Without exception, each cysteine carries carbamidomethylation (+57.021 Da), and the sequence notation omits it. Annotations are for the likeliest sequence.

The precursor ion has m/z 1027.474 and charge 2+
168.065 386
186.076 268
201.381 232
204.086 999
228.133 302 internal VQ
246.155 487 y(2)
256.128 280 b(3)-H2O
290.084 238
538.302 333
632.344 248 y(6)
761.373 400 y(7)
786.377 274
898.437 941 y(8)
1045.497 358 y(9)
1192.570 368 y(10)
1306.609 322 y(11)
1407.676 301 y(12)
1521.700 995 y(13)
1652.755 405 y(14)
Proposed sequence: SSVQMNTNFFHESGLEAR
Chance of being right: 99%
Formula: C87H132N26O30S
Monoisotopic mass: 2052.9323 Da
Explained intensity: 66%
Bonds covered: 10 of 17
Measured neutral mass: 2052.933 Da

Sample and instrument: Enzyme used for proteolysis: trypsin. MS/MS acquired on Q Exactive Plus.